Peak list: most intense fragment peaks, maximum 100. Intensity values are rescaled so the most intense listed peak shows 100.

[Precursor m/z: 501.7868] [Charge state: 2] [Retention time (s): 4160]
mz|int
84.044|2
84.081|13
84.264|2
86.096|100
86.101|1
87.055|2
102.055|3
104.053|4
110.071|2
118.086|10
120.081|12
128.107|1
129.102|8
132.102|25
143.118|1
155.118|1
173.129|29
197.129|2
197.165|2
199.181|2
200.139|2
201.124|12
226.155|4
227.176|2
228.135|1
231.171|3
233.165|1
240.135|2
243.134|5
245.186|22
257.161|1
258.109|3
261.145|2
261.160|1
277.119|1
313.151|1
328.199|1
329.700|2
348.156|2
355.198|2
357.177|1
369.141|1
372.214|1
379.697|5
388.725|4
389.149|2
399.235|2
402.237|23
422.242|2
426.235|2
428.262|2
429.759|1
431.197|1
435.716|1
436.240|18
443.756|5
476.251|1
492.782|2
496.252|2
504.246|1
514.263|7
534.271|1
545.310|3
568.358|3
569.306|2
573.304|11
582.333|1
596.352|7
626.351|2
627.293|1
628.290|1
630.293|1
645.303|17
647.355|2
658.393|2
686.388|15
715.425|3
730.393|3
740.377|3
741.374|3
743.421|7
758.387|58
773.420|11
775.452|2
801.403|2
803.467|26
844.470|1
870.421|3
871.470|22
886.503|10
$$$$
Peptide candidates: {"KQAADMILL": "secure, 99%"}
Modifications: none
Formula: C44H79N11O13S
Theoretical neutral mass: 1001.5580 Da
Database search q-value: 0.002
Precursor neutral mass: 1001.559 Da
Peak labels:
y1: 132.102
y2: 245.186
b2: 257.161
b3: 328.199
b4: 399.235
b5: 514.263
b6: 645.303
b7: 758.387
b7(2+): 379.697
b8: 871.470
b8(2+): 436.240
y2-H2O: 227.176
b2-NH3: 240.135
b5-H2O: 496.252
b6-H2O: 627.293
b7-H2O: 740.377
a7: 730.393
prec-H2O(2+): 492.782
int(AAD): 258.109
int(AADM): 389.149
int(ADMI): 431.197
imm Q-NH3: 84.044
imm K-NH3: 84.081
imm L/I: 86.096
imm M: 104.053

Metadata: The origin of the sample is Homo sapiens. Sample conditions: run type: fraction series; strain: SK-N-MC expressing HLA-A*02:01; material: cells; health: Ewing sarcoma; treatment: interferon gamma; dose: 100 IU/mL; time: 24 h; extract: HLA class I peptides (bb7.2 immunoprecipitation); fraction: 5. The experiment did not involve protease digestion of the sample. Instrument = Orbitrap Fusion; fragmentation = HCD.